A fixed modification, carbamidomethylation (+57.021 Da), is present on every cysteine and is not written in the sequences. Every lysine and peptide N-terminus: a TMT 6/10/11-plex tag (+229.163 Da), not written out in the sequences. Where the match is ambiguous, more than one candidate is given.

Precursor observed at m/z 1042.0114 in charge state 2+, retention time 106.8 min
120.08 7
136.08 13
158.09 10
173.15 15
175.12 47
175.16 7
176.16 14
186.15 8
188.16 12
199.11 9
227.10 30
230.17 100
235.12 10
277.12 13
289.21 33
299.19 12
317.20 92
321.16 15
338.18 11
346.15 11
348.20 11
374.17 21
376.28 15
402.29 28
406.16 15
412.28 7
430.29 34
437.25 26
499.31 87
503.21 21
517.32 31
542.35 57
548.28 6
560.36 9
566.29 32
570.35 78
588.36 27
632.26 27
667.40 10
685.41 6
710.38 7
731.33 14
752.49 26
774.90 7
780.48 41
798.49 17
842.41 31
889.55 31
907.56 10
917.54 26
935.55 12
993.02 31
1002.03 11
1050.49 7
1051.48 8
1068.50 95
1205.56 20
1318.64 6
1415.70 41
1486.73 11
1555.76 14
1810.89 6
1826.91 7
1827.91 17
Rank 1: SLS[+79.9663]APLHPEFEEVYR, probability 99%
Intensity explained: 76%
Organism: Mus musculus
Residues the ladder does not order: P8-E9, F10-E11
Fragment ions:
120.08  immonium F
136.08  immonium Y
158.09  y1-NH3
175.12  y1
199.11  int(PE-CO)
227.10  int(PE)
230.17  tag ion
235.12  int(HP)
277.12  int(EF)
289.21  a1
317.20  b1
321.16  y2-NH3
338.18  y2
348.20  int(PLH)
374.17  int(PEF)
402.29  a2
406.16  int(EFE)
412.28  b2-H2O
430.29  b2
437.25  y3
499.31  b3-H3PO4
503.21  int(PEFE)
548.28  y4-H2O
566.29  y4
570.35  b4-H3PO4
632.26  int(PEFEE)
667.40  b5-H3PO4
710.38  b11-H3PO4²⁺
731.33  int(PEFEEV)
774.90  b12-H3PO4²⁺
780.48  b6-H3PO4
842.41  y6
917.54  b7-H3PO4
993.02  precursor-H3PO4²⁺
1050.49  y8-H2O
1051.48  y8-NH3
1068.50  y8
1205.56  y9
1318.64  y10
1415.70  y11
1486.73  y12
1555.76  y13-H3PO4

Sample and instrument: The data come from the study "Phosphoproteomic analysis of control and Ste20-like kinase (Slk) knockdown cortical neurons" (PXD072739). The sample derives from Mus musculus. The sample: material: cultured cortical neurons; time: 14-15 days in vitro; medium: Basal Medium Eagle with B-27, FBS, glucose, L-glutamine; extract: phosphopeptide enrichment; mixed conditions: control vector (channels 126-128C) and Slk knockdown shRNA (channels 129N-131). For digestion, trypsin was used. Instrument and fragmentation method: Q Exactive, HCD.